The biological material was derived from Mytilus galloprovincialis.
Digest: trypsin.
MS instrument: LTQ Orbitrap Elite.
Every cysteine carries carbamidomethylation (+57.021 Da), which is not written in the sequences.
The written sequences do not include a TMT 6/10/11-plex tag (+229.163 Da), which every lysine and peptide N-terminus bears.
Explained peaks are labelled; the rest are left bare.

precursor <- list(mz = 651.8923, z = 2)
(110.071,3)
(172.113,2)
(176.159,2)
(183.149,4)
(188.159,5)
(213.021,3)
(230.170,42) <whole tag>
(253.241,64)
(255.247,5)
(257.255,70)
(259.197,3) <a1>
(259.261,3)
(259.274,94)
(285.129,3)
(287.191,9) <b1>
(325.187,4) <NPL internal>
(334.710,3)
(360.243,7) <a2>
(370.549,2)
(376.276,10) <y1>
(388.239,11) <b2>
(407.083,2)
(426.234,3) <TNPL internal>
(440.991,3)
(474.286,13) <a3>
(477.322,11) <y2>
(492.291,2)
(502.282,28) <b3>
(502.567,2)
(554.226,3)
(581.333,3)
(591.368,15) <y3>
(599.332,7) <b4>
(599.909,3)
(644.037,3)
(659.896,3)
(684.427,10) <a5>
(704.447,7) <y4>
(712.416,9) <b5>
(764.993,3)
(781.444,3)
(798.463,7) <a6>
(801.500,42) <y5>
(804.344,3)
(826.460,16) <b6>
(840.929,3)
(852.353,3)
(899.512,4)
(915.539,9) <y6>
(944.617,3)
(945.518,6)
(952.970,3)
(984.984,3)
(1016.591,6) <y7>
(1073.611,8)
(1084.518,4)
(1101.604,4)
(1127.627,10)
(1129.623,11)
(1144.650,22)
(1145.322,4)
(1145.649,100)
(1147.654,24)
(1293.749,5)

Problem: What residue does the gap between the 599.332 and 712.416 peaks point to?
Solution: With a residue mass of 113.084, leucine or isoleucine (L/I) matches the gap of 113.084.

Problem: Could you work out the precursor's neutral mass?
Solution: 1301.770 Da = 2 × (m/z − 1.00728).

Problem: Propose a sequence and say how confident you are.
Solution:
1. GTNPLNTK - confident

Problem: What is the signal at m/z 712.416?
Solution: m/z 712.416 is identified as b5, representing the first 5 residues (GTNPL), charge 1+.

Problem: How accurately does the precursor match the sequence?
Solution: m/z (calc) = 651.8927; error = -0.7 ppm.

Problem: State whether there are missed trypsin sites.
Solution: Missed sites: 0.

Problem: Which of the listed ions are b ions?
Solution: b1, b2, b3, b4, b5 and b6.